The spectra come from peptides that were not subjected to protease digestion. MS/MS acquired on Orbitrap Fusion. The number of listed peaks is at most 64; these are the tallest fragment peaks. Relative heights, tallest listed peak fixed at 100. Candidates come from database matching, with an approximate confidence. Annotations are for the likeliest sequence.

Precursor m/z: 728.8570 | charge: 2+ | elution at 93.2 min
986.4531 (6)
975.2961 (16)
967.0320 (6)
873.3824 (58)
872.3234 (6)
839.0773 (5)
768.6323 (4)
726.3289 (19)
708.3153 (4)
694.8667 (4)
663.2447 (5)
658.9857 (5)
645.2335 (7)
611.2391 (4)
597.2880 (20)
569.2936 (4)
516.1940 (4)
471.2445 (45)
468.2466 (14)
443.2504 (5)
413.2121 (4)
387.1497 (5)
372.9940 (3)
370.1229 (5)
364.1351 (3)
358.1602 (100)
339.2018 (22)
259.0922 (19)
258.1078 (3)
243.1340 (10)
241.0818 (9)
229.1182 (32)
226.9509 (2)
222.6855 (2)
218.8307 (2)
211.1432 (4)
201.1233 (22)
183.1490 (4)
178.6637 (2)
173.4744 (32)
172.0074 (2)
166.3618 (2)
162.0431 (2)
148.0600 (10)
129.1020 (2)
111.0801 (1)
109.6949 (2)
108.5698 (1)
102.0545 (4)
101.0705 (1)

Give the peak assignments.
mz,ion
358.1602,b3
873.3824,y7
471.2445,b4
229.1182,b2
339.2018,int. PIQ
201.1233,a2
597.2880,int. PIQEE
259.0922,y2-H2O
726.3289,int. PIQEEE
468.2466,int. PIQE
148.0600,y1
243.1340,int. IE
645.2335,y5-H2O
443.2504,a4
663.2447,y5
387.1497,int. QEE
102.0545,imm(E)
516.1940,int. QEEE
211.1432,int. IP
183.1490,int. IP-CO
258.1078,int. QE
101.0705,imm(Q)

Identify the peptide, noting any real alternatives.
DIEIIPIQEEEE
Match confidence: secure

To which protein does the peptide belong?
B-lymphocyte antigen CD20 (MS4A1, P11836), residues 261 to 272.

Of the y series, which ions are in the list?
y1, y5 and y7.

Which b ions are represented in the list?
b2, b3 and b4.

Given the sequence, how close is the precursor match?
That is an error of +0.9 ppm, since the calculated m/z is 728.8563.